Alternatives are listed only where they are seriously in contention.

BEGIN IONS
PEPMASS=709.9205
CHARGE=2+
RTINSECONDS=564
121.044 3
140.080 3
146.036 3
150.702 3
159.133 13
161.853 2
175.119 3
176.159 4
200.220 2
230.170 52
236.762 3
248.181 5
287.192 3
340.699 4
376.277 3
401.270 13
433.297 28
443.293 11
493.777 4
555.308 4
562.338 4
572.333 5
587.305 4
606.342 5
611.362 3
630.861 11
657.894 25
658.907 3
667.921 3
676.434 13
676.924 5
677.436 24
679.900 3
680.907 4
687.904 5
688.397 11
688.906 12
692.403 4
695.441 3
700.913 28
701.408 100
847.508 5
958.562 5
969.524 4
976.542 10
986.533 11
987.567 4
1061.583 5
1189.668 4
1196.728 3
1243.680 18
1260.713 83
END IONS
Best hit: [+229.1629]-GRELATEGK[+229.1629]
Confidence in the match: 0.99
Modified residues: a TMT 6/10/11-plex tag on the N-terminus and a TMT 6/10/11-plex tag on K9 | Elemental formula: C55[13C]8H109N15[15N]2O19 | Calculated monoisotopic mass: 1417.8295 Da | Matched intensity: 46% | Bond coverage: 6 of 8 | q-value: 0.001
Interpreted peaks:
230.170 tag ion
287.192 b_1
376.277 y_1
433.297 y_2
443.293 b_2
493.777 b_7^2+
555.308 b_3-NH3
562.338 y_3
572.333 b_3
700.913 parent-H2O^2+
701.408 parent-NH3^2+
847.508 y_6
969.524 b_7-NH3
976.542 y_7
986.533 b_7

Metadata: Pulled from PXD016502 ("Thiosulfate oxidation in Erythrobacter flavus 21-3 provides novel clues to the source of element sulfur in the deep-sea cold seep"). Biological source: Qipengyuania flava. Sample details: strain: 21-3; genome: CP032228; material: cells; genotype: wild type; medium: 2216E marine broth in artificial seawater. Enzymatic digestion was performed using trypsin. The mass spectrometer used was Q Exactive Plus, with HCD as the fragmentation method.